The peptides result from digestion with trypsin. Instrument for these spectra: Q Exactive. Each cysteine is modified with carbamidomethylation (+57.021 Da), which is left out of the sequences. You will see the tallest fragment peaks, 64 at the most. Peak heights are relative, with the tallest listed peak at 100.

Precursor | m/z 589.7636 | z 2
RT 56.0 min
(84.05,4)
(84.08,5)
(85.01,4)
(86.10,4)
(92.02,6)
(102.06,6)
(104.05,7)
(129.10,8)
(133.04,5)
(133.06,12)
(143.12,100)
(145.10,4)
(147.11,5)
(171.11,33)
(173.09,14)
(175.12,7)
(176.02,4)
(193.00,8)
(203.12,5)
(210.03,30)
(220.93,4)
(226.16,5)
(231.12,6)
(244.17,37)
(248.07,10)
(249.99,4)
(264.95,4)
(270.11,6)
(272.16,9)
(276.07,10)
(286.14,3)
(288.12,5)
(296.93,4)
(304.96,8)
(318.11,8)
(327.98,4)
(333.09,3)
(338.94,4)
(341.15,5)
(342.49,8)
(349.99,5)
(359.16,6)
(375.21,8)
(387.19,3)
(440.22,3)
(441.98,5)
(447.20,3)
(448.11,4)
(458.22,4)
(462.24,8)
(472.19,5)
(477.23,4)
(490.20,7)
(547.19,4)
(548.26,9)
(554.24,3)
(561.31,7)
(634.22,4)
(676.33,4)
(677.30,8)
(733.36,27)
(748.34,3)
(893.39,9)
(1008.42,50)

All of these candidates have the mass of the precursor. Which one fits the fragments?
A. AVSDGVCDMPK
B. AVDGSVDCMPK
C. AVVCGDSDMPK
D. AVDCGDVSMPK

D, namely AVDCGDVSMPK. How many b and y ions match? 6 for A, 9 for B, 6 for C and 13 for D.

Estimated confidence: very strong, 99%
Fragment annotation: 143.12 (a2); 1008.42 (y9); 244.17 (y2); 171.11 (b2); 733.36 (y7); 248.07 (int DC-CO); 276.07 (int DC); 893.39 (y8); 375.21 (y3); 462.24 (y4); 129.10 (y1-H2O); 561.31 (y5); 104.05 (imm(M)); 359.16 (int GDVS); 133.04 (imm(C(cam))); 84.08 (imm(K-NH3)); 147.11 (y1); 226.16 (y2-H2O); 676.33 (y6); 448.11 (int DCGD); 333.09 (int DCG); 286.14 (b3); 447.20 (y8^2); 554.24 (y10^2)